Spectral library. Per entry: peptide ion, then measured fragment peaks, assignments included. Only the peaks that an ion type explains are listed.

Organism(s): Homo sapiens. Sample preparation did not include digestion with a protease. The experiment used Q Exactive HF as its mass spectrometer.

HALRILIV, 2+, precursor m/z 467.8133
<peaks>
817.537[2.34] [b7]
797.558[27.51] [y7]
789.542[2.24] [a7]
726.524[14.48] [y6]
704.454[13.75] [b6]
687.430[3.10] [b6-NH3]
676.461[4.81] [a6]
591.370[4.55] [b5]
574.344[2.90] [b5-NH3]
478.286[2.96] [b4]
409.273[8.79] [b7(2+)]
352.731[27.37] [b6(2+)]
296.189[9.79] [b5(2+)]
239.648[9.38] [b4(2+)]
231.170[4.03] [y2]
209.103[18.10] [b2]
181.108[14.61] [a2]
118.087[7.14] [y1]
110.071[100.00] [imm H]
86.097[71.97] [imm L/I]
72.081[18.26] [imm V]
</peaks>
Confidence: 0.99

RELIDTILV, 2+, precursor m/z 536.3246
<peaks>
954.559[2.13] [b8]
926.565[2.25] [a8]
728.384[19.54] [b6]
710.379[7.89] [b6-H2O]
700.399[1.20] [a6]
627.344[13.24] [b5]
512.318[2.26] [b4]
231.170[12.68] [y2]
215.138[1.33] [internal TI]
187.144[1.93] [internal TI-CO]
118.086[7.15] [y1]
86.097[100.00] [imm L/I]
84.045[2.01] [imm E-H2O]
</peaks>
Confidence: 0.95

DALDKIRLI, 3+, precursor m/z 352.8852
<peaks>
757.490[23.16] [y6]
642.464[17.70] [y5]
514.370[35.94] [y4]
471.308[2.89] [y8(2+)]
435.791[7.65] [y7(2+)]
426.782[3.39] [y7-H2O(2+)]
401.285[19.38] [y3]
379.249[22.17] [y6(2+)]
370.737[3.16] [y6-NH3(2+)]
370.243[4.06] [y6-H2O(2+)]
321.736[14.15] [y5(2+)]
313.222[8.11] [y5-NH3(2+)]
244.128[7.49] [internal DK]
229.117[4.51] [internal LD]
201.123[6.24] [internal LD-CO]
187.071[9.06] [b2]
185.128[2.84] [internal AL]
159.076[55.96] [a2]
157.133[13.42] [internal AL-CO]
132.102[4.92] [y1]
88.039[36.57] [a1]
86.097[100.00] [imm L/I]
84.081[15.73] [imm K-NH3]
</peaks>
Confidence: 0.99